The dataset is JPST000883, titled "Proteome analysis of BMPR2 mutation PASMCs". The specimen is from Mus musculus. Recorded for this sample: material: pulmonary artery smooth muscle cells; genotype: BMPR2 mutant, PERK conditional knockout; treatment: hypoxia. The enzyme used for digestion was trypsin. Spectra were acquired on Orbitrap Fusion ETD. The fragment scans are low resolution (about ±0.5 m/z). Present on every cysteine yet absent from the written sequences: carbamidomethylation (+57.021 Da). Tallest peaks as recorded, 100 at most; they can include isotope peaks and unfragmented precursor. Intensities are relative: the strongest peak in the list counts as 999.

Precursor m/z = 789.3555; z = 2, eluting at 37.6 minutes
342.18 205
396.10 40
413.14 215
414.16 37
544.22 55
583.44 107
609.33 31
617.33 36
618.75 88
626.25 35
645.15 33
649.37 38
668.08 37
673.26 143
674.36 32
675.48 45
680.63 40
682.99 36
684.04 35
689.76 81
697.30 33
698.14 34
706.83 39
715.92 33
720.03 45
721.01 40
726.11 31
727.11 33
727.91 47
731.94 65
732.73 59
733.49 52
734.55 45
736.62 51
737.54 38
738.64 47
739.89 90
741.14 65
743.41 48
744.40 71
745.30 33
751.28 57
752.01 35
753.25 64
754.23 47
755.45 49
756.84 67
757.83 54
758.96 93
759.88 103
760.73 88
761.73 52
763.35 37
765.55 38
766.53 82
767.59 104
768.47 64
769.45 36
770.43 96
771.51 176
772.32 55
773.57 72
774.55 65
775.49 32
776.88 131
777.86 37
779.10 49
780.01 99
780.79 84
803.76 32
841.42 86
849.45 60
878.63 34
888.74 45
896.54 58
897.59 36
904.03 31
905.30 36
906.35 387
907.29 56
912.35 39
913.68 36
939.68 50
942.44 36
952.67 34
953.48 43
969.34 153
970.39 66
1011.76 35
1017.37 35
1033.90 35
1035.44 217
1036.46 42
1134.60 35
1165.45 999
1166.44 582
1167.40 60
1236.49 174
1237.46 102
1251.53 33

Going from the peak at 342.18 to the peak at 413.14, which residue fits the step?
The spacing of 70.96 matches alanine (A), whose residue mass is 71.04.

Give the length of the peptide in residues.
14 residues in total.

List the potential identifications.
NNLAPVGACDDFER, 0.99

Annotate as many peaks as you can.
b_3 (342.18) | b_4-NH3 (396.10) | b_4 (413.14) | b_4 isotope (414.16) | y_10++ (583.44) | b_6 (609.33) | y_11++ (618.75) | b_7-NH3 (649.37) | y_6 (841.42) | y_7 (912.35) | y_8 (969.34) | y_8 isotope (970.39) | y_10 (1165.45) | y_10 isotope (1166.44) | y_11 (1236.49) | y_11 isotope (1237.46)